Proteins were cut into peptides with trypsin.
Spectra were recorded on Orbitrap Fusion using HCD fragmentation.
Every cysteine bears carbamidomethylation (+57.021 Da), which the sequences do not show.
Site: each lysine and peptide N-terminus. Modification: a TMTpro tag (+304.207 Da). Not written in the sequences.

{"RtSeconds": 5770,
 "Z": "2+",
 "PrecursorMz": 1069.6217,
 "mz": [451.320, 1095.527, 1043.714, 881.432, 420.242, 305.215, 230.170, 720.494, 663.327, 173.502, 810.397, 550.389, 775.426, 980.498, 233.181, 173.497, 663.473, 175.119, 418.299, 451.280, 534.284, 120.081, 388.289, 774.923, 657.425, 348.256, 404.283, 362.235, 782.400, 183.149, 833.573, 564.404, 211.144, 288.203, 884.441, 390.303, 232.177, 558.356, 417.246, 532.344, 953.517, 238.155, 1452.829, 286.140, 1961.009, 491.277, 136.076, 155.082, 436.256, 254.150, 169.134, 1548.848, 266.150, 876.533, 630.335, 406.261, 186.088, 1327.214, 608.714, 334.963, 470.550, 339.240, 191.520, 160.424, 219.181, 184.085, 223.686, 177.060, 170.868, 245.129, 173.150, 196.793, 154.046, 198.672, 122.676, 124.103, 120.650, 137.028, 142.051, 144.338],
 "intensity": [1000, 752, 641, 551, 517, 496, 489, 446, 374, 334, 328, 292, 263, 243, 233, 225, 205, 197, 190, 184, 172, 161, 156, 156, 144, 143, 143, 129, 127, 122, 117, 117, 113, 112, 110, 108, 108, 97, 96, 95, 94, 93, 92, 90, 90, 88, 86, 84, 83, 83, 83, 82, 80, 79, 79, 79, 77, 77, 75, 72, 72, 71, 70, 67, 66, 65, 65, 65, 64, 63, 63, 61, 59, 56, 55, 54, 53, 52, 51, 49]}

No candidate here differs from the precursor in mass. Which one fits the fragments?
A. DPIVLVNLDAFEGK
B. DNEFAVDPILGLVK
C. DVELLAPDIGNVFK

B. Per candidate, the matched b and y ions number 2 for A, 13 for B and 2 for C.

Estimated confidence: 99%
Peak annotations: 451.320 -> y1; 550.389 -> y2; 663.473 -> y3; 720.494 -> y4; 833.573 -> y5; 1043.714 -> y7; 420.242 -> b1; 534.284 -> b2; 663.327 -> b3; 810.397 -> b4; 881.432 -> b5; 980.498 -> b6; 1095.527 -> b7; 782.400 -> a4; 183.149 -> internal PI-CO; 211.144 -> internal PI; 286.140 -> internal AVD; 120.081 -> immonium F; 305.215 -> whole tag